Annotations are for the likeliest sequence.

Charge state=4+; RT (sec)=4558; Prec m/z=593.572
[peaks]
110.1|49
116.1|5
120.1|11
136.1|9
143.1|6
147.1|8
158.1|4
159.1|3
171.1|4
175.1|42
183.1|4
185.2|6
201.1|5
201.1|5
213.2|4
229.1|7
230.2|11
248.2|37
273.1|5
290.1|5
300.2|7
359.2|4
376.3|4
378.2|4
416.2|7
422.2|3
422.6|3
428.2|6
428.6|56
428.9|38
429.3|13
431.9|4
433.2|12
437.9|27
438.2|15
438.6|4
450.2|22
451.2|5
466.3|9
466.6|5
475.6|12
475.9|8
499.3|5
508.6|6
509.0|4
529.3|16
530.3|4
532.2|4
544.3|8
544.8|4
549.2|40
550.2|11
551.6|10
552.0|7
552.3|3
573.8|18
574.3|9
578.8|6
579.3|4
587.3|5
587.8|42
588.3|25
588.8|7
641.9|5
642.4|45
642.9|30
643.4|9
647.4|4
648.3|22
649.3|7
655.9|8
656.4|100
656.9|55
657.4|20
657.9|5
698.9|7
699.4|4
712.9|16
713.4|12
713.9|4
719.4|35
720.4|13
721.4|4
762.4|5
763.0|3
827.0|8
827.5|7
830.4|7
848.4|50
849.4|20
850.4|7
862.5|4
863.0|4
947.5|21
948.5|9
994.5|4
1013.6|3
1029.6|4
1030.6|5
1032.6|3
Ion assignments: no ion series assigned
Proposed sequence: unidentified

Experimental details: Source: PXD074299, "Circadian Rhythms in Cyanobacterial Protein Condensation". The biological material was derived from Synechococcus elongatus PCC 7942 = FACHB-805. The sample: strain: PCC 7942; time: dawn; extract: insoluble pellet fraction. Enzyme: trypsin. The spectra come from Orbitrap Fusion Lumos, and fragmentation was by HCD. Fragment masses are of low resolution, good to about 0.5 m/z.